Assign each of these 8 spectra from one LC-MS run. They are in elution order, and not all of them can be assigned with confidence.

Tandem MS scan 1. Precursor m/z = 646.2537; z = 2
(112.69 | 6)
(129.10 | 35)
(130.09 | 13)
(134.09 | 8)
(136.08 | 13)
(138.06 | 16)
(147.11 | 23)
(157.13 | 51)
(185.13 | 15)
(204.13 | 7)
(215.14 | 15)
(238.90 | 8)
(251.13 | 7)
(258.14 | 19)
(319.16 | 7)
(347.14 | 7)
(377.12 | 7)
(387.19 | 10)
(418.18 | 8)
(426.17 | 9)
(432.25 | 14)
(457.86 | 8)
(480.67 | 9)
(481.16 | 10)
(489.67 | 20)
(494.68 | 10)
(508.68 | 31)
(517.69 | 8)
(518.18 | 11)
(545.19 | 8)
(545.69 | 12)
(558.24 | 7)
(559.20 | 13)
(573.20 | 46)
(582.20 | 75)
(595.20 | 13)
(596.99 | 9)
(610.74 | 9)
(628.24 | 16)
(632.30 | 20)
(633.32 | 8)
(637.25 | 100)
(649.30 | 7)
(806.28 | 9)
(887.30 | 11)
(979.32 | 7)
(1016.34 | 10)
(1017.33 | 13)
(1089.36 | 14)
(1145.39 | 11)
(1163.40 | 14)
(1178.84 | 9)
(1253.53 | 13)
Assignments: nothing assigned
Suggested sequence: unassigned

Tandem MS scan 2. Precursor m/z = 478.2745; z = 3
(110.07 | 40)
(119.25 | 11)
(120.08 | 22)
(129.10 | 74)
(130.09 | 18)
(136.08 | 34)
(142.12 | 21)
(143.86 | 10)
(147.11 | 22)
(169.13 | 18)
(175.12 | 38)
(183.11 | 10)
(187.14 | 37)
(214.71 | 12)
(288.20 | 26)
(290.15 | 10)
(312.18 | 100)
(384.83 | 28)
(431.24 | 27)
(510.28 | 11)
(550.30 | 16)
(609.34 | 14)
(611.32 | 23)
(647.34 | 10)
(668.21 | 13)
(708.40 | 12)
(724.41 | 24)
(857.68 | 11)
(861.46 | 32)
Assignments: [(175.12, "y1 +R"), (312.18, "y2 +H"), (611.32, "y5 +AID"), (724.41, "y6 +I"), (861.46, "y7 +H"), (431.24, "y7²⁺"), (609.34, "y11²⁺"), (708.40, "b7"), (187.14, "a2"), (110.07, "H immonium")]
Suggested sequence: ITGTVVHIAIDHR as its M+1 isotope, almost certain
Intensity explained: 48% | Bond coverage: 6 of 12 | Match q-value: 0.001 | Order not fixed by the main ion series: I1-T2, G3-V6, A9-D11

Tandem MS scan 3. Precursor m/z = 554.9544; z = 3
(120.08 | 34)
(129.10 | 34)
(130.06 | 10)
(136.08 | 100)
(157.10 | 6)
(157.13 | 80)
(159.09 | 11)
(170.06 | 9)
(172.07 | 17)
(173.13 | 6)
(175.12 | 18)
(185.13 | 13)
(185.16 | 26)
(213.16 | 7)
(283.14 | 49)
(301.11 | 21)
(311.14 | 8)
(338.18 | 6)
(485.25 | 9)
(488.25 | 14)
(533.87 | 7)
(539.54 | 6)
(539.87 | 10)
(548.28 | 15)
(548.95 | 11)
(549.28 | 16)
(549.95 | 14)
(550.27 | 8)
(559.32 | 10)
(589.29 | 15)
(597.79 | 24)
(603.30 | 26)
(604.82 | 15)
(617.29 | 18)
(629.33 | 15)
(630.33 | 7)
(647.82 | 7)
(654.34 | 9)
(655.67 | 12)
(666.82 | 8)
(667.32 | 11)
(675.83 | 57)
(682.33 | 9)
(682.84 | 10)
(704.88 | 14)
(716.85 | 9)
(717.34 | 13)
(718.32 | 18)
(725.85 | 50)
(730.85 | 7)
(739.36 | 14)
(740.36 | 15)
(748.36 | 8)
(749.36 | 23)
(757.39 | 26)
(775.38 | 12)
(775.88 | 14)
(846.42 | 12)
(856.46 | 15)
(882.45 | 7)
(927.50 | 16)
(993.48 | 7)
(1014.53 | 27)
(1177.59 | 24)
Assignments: [(175.12, "y1 +R"), (559.32, "y5"), (682.33, "y12²⁺"), (725.85, "y13²⁺ +S"), (775.38, "y14²⁺ +V"), (213.16, "b2 +IV"), (617.29, "b11²⁺"), (666.82, "b12²⁺ +V"), (716.85, "y13-H2O²⁺"), (717.34, "y13-NH3²⁺"), (185.16, "a2"), (548.95, "prec-H2O³⁺"), (549.28, "prec-NH3³⁺"), (667.32, "b12²⁺ 13C"), (682.84, "y12²⁺ 13C"), (775.88, "y14²⁺ 13C")]
Suggested sequence: IVSINPANKEEVVGR + a calcium ion in place of two protons (+37.947 Da) (site open), highly likely

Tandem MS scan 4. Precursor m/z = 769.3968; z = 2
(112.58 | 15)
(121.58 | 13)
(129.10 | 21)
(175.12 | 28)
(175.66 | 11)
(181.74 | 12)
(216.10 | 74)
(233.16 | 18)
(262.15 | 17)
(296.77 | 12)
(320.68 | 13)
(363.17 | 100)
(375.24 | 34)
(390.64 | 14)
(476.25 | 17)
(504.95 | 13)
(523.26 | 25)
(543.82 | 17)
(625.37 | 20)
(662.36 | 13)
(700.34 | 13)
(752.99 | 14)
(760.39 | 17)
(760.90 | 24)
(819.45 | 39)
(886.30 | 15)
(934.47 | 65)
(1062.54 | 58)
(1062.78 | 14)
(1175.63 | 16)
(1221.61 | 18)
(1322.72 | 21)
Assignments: [(175.12, "y1 +R"), (262.15, "y2 +S"), (375.24, "y3 +L"), (625.37, "y5 +HI"), (819.45, "y7 +GH"), (934.47, "y8 +N[+0.9840]"), (1062.54, "y9 +Q"), (1175.63, "y10 +L"), (1322.72, "y11 +F"), (216.10, "b2 +SQ"), (363.17, "b3 +F"), (476.25, "b4 +L"), (523.26, "y9-NH3²⁺"), (760.39, "prec-H2O²⁺"), (760.90, "prec-NH3²⁺")]
Suggested sequence: SQFLQN[+0.9840]GHHILSR, almost certain
Intensity explained: 69% | Bond coverage: 9 of 12 | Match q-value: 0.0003 | Order not fixed by the main ion series: S1-Q2, G7-H8, H9-I10

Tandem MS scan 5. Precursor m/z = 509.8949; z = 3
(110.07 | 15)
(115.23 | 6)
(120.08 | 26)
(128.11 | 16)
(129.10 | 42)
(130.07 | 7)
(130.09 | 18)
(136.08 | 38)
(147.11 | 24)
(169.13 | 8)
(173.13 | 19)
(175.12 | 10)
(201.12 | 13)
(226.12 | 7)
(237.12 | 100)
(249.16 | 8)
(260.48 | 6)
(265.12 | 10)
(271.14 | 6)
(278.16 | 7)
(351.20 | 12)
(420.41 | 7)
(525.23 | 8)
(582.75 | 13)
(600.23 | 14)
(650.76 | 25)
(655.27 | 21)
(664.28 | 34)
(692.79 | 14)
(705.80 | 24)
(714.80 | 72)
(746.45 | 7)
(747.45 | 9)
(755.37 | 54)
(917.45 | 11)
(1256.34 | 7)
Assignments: [(147.11, "y1 +K"), (525.23, "y8²⁺"), (582.75, "y9²⁺ +D"), (664.28, "y10²⁺ +Y"), (714.80, "y11²⁺ +T"), (201.12, "b2 +VT"), (129.10, "y1-H2O"), (130.09, "y1-NH3"), (655.27, "y10-H2O²⁺"), (705.80, "y11-H2O²⁺"), (173.13, "a2"), (136.08, "Y immonium")]
Suggested sequence: VTYDEAKEYMLK + a calcium ion in place of two protons (+37.947 Da) (site open), about even

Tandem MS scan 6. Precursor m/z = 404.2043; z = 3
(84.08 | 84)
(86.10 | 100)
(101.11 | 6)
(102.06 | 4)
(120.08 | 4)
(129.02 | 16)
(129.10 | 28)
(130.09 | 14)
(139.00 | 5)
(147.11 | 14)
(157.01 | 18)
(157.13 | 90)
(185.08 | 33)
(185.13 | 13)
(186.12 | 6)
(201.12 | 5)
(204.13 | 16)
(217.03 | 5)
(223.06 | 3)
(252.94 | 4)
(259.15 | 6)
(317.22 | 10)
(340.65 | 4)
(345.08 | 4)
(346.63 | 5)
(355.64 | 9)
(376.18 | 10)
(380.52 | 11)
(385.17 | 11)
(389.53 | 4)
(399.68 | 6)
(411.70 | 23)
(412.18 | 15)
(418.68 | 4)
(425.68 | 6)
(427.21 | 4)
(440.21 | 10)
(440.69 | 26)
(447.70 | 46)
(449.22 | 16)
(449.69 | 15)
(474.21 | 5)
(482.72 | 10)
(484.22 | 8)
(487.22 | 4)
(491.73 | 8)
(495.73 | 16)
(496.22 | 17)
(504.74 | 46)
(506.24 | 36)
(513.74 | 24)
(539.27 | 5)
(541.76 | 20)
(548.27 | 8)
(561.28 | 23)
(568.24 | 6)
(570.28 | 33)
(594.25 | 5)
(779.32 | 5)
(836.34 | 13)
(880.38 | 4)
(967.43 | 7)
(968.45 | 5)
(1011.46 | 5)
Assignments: [(147.11, "y1 +K"), (204.13, "y2 +G"), (317.22, "y3 +L"), (399.68, "y8²⁺"), (449.22, "y9²⁺ +V"), (513.74, "y10²⁺ +E"), (570.28, "y11²⁺ +L"), (380.52, "y11³⁺"), (185.13, "b2 +AL"), (129.10, "y1-H2O"), (130.09, "y1-NH3"), (186.12, "y2-H2O"), (440.21, "y9-H2O²⁺"), (504.74, "y10-H2O²⁺"), (561.28, "y11-H2O²⁺"), (157.13, "a2"), (84.08, "K-NH3 immonium"), (86.10, "L/I immonium"), (101.11, "K immonium"), (102.06, "E immonium")]
Suggested sequence: ALEVATGVDLGK, carrying a calcium ion in place of two protons (+37.947 Da) at an undetermined site, highly likely

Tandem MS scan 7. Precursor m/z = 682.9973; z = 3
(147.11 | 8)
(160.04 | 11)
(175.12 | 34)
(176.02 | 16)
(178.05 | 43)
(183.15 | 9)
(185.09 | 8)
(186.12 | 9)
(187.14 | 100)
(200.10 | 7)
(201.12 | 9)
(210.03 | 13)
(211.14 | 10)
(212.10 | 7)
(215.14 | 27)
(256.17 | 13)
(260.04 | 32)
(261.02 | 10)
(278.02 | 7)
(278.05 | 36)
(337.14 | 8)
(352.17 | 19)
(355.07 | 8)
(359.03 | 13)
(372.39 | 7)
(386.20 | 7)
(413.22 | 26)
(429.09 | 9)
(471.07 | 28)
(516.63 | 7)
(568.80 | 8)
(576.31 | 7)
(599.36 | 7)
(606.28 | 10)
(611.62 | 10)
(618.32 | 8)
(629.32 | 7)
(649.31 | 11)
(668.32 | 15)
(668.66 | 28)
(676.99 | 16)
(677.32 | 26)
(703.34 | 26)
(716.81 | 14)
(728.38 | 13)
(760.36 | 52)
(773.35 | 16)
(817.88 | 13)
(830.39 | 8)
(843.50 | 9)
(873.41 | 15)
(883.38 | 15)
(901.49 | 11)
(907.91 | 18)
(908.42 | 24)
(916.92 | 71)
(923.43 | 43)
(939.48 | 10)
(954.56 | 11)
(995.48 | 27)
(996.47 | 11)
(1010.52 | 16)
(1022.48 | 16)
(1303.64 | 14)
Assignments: [(175.12, "y1 +R"), (413.22, "y3 +TH"), (716.81, "y12²⁺"), (773.35, "y13²⁺ +I"), (873.41, "y15²⁺ +SI"), (916.92, "y16²⁺ +S"), (611.62, "y16³⁺"), (215.14, "b2 +TL"), (907.91, "y16-H2O²⁺"), (908.42, "y16-NH3²⁺"), (187.14, "a2"), (676.99, "prec-H2O³⁺"), (677.32, "prec-NH3³⁺")]
Suggested sequence: TLSSIIGVQQVPEEDTHR + a calcium ion in place of two protons (+37.947 Da) (site open), about even

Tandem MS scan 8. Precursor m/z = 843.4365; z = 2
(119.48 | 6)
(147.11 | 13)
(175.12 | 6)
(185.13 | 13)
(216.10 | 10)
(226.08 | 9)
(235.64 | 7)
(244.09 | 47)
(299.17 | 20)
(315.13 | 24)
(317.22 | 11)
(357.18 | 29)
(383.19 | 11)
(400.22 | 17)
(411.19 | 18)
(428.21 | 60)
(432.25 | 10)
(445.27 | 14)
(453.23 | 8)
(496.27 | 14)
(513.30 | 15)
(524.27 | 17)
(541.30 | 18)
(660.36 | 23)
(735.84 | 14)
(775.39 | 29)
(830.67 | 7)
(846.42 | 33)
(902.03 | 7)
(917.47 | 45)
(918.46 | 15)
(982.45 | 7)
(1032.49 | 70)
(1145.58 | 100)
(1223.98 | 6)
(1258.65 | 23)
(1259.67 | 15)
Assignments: [(147.11, "y1 +K"), (317.22, "y3 +AV"), (445.27, "y5 +GA"), (660.36, "y7 +NT"), (775.39, "y8 +N[+0.9840]"), (846.42, "y9 +A"), (917.47, "y10 +A"), (1032.49, "y11 +D"), (1145.58, "y12 +L"), (1258.65, "y13 +I"), (185.13, "b2 +LA"), (299.17, "b3 +N"), (428.21, "b4 +E"), (541.30, "b5 +I"), (411.19, "b4-NH3"), (524.27, "b5-NH3"), (400.22, "a4"), (513.30, "a5"), (216.10, "int(NT)"), (226.08, "int(NE-H2O)"), (244.09, "int(NE)"), (315.13, "int(ANE)"), (357.18, "int(NEI)")]
Suggested sequence: LANEILDAAN[+0.9840]NTGAAVK, highly likely
Intensity explained: 83% | Bond coverage: 12 of 16 | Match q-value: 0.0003 | Order not fixed by the main ion series: L1-A2, N11-T12, G13-A14, A15-V16

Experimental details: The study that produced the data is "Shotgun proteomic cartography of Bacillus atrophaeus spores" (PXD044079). Species sampled: Bacillus atrophaeus ATCC 9372. Recorded for this sample: strain: ATCC 9372; material: spores; extract: SDS-PAGE single band, trypsin digest. The peptides result from digestion with trypsin. For these measurements the instrument was Q Exactive HF.